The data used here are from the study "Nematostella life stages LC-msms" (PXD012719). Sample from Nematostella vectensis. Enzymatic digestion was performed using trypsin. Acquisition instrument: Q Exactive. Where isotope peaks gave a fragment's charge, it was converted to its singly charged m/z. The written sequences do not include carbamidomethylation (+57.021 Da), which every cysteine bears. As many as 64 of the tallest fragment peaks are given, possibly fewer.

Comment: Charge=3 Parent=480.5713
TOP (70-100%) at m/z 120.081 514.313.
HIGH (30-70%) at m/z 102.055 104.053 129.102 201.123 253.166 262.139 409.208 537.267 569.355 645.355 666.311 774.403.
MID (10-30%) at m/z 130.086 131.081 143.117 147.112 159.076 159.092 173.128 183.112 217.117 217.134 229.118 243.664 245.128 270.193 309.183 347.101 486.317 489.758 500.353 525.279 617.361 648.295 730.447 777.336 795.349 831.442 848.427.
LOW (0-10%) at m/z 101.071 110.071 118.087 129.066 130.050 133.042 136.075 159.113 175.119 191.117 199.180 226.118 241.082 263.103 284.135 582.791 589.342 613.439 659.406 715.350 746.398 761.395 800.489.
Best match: IRPFMEEGAFDK
Match probability: 99%
Modifications: none
Bond coverage: 8 of 11
From protein: Phytanoyl-CoA dioxygenase (NEMVEDRAFT_v1g164778, A7S038)
Residues: 72-83
Organism: Nematostella vectensis
Precursor neutral mass: 1438.692 Da
Residues whose order the peaks leave open: I1-R2, P3-F4, G8-A9
Interpreted peaks:
- 101.071: int(GA-CO)
- 102.055: imm. E
- 104.053: imm. M
- 120.081: imm. F
- 129.066: int(GA)
- 129.102: y1-H2O
- 130.086: y1-NH3
- 147.112: y1
- 175.119: b3-H2O^2
- 217.134: int(PF-CO)
- 245.128: int(PF)
- 253.166: b2-NH3
- 262.139: y2
- 263.103: int(FD)
- 270.193: b2
- 409.208: y3
- 486.317: a4
- 514.313: b4
- 537.267: y5
- 617.361: a5
- 645.355: b5
- 648.295: y6-H2O
- 666.311: y6
- 746.398: a6
- 774.403: b6
- 777.336: y7-H2O
- 795.349: y7